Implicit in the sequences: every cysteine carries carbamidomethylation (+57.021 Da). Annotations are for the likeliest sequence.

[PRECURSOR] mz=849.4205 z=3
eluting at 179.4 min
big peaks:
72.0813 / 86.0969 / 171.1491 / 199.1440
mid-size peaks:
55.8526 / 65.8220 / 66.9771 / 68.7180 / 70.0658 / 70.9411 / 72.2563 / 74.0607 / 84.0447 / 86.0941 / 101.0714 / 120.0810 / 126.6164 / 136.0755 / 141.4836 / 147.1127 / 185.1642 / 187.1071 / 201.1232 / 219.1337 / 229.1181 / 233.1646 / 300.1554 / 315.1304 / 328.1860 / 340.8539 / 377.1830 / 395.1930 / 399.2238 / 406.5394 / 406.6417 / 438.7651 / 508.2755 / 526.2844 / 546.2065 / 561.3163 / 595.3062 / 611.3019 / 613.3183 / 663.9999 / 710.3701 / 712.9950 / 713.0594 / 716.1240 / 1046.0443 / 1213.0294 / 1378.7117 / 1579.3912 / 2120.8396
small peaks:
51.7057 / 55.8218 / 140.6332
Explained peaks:
147.1127: y1 +K
74.0607: y1(2+)
199.1440: b2 +VV
328.1860: b3 +E
399.2238: b4 +A
171.1491: a2
201.1232: int SL
229.1181: int VE
300.1554: int VEA
315.1304: int EAN
72.0813: Imm-V
84.0447: Imm-E-H2O
86.0969: Imm-L/I
136.0755: Imm-Y
Best match: VVEANGEDLDSLYSAIVEIMNHK - 60%

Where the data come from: Source organism: Cryptococcus neoformans VNI. Proteolysis: trypsin. The instrument used was Q Exactive HF.